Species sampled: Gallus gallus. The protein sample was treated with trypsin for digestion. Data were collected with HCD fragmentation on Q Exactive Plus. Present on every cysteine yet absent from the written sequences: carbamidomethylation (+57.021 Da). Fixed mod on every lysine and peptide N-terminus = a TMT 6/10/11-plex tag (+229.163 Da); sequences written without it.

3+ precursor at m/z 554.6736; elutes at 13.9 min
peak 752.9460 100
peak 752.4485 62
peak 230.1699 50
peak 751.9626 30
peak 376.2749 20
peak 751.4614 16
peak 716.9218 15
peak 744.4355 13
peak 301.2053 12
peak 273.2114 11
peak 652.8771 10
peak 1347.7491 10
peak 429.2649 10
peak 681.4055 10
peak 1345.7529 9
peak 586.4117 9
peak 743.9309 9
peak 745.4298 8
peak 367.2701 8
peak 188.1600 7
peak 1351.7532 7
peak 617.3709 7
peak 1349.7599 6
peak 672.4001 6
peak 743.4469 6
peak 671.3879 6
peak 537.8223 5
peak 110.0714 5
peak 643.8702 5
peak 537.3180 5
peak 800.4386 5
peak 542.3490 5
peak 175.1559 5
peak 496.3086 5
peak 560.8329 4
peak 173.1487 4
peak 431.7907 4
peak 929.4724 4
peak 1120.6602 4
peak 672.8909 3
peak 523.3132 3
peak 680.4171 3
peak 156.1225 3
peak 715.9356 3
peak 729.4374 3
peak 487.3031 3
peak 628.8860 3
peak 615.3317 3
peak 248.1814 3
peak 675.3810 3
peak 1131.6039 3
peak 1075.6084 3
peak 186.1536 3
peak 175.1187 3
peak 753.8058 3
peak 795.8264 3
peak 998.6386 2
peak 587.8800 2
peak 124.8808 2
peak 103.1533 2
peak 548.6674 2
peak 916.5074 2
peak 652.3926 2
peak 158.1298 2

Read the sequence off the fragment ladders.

Precursor m/z 554.6736, charge 3+, neutral mass 1660.999 Da.

Beginning at a proton (1.007), read the b ions from the N-terminus:
b1 301.2053: +300.1980 = A with the terminal +229.16
b2 429.2649: +128.0596 = Q
b3 542.3490: +113.0841 = L/I
b4 671.3879: +129.0389 = E
b5 800.4386: +129.0507 = E
b6 929.4724: +129.0338 = E
Beyond the last b ion, up to the whole peptide (MH+, less water): 714.52 = tentatively K(+229.16) + K(+229.16)

So far the sequence reads AQLEEE<gap 714.52>, with masses in place of the unread parts. L stands for leucine or isoleucine, which have the same mass.

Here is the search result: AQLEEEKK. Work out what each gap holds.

The gap of 714.52 is K(tmt)K(tmt), calculated 714.516.
Total: 1660.997 Da calculated, 1660.999 Da from the precursor.

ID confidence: secure, 99%
Ion assignments:
  230.1699 tag ion
  273.2114 a1+
  301.2053 b1+
  367.2701 y2++
  376.2749 y1+
  429.2649 b2+
  431.7907 y3++
  487.3031 y4-H2O++
  496.3086 y4++
  542.3490 b3+
  548.6674 prec-H2O+++
  560.8329 y5++
  617.3709 y6++
  643.8702 b7++
  671.3879 b4+
  672.4001 y7-H2O++
  672.8909 y7-NH3++
  681.4055 y7++
  800.4386 b5+
  929.4724 b6+
  1120.6602 y5+